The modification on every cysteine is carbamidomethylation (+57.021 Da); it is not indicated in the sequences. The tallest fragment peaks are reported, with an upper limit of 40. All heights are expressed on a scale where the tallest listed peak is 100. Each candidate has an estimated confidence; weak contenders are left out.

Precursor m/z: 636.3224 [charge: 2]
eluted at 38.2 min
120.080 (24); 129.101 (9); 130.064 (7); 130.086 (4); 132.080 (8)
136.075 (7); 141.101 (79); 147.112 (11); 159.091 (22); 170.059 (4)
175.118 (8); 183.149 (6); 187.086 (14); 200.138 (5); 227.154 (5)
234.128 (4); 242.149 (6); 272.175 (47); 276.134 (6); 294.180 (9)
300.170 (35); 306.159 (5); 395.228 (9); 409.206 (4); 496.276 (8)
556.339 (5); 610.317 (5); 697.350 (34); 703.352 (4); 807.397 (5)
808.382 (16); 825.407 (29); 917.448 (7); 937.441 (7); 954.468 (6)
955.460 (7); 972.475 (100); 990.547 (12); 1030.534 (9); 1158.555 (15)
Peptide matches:
  IWFQSNTTFK, confident
Formula: C61H86N14O16; Theoretical neutral mass: 1270.6346 Da; Intensity explained: 65%; Bond coverage: 9 of 9; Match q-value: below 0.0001; Protein: Carboxypeptidase-like regulatory domain-containing protein (Fjoh_0576, A5FMF7); Residues: 324-333; Taxon: Flavobacterium johnsoniae
Peaks accounted for: 120.08 (imm. F); 129.10 (y1-H2O); 130.09 (y1-NH3); 147.11 (y1); 159.09 (imm. W); 272.18 (a2); 276.13 (int(FQ)); 294.18 (y2); 300.17 (b2); 395.23 (y3); 496.28 (y4); 610.32 (y5); 697.35 (y6); 807.40 (y7-H2O); 808.38 (y7-NH3); 825.41 (y7); 954.47 (y8-H2O); 972.48 (y8); 1158.56 (y9)

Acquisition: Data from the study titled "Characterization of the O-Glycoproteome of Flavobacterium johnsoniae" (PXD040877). The biological source of the sample is Flavobacterium johnsoniae UW101. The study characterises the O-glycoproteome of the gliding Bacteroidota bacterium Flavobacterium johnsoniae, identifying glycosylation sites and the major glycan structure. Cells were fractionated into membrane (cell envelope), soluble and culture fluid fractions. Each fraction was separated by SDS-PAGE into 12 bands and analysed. Sample conditions: strain: UW101; extract: SDS-PAGE gel bands, trypsin digest. Proteins were digested with trypsin. The data come from Orbitrap Fusion Lumos.